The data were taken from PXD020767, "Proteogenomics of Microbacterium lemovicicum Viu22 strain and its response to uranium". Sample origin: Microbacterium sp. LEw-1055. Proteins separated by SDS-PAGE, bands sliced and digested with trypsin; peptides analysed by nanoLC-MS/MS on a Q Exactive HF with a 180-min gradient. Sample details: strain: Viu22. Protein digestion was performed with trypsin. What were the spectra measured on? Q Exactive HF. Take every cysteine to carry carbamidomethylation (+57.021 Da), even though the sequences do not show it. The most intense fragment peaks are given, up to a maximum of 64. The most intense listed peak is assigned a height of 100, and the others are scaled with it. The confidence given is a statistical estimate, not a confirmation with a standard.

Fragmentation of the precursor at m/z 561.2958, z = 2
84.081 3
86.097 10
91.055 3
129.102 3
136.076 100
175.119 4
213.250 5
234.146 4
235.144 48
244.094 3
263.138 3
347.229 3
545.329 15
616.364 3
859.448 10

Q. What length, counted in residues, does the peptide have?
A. The peptide has 11 residues.

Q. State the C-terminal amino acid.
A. That is lysine (K).

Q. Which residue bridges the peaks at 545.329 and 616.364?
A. The gap is 71.035, which matches alanine (A), residue mass 71.037.

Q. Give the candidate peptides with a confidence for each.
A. YVGGEAPTLSK
Probability: 99%

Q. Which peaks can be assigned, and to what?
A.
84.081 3 imm. K-17
86.097 10 imm. L/I
91.055 3 ?
129.102 3 y1-18
136.076 100 imm. Y
175.119 4 ?
213.250 5 ?
234.146 4 y2
235.144 48 a2
244.094 3 internal GGE
263.138 3 b2
347.229 3 y3
545.329 15 y5
616.364 3 y6
859.448 10 y9

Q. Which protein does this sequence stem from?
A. Transcription-repair-coupling factor (mfd, A0A147EPM4, Microbacterium testaceum), residues 576 to 586 (not unique: other genes encoding it, 1).